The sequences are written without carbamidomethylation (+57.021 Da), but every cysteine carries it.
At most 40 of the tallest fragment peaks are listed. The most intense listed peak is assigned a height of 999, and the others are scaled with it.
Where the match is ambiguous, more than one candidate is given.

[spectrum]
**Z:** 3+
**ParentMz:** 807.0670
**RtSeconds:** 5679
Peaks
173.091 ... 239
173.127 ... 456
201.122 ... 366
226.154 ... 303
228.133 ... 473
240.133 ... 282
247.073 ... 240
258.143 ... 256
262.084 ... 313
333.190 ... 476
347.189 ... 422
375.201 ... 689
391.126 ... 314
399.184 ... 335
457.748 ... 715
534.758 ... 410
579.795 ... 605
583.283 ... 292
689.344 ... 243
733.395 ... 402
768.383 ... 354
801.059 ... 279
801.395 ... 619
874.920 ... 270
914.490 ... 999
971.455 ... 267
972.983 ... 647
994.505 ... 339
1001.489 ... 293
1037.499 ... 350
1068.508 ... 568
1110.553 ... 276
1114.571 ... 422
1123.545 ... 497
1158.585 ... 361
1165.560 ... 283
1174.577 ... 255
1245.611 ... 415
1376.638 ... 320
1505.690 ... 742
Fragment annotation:
347.189,y3
689.344,y6
914.490,y8
457.748,y8(2+)
1174.577,y10
1001.489,b9
1114.571,b10
1245.611,b11
1376.638,b12
1505.690,b13
258.143,y2-H2O
768.383,b7-NH3
173.091,a2
801.059,precursor-H2O(3+)
801.395,precursor-NH3(3+)
226.154,internal PK
228.133,internal QV
Call: EASDLLRSELMMEPKQVDAEK [highly likely]
Share of listed intensity explained: 45%
From protein: EF-hand domain-containing protein (A0A671W847)
Residues: 32-52
Observed mass: 2418.179 Da

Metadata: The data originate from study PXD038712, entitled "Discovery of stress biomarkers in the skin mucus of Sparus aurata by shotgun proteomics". The sample derives from Sparus aurata. Sample details: material: skin mucus; treatment: hypoxia. Proteins were proteolysed with trypsin. Measurements were performed with Q Exactive as the instrument.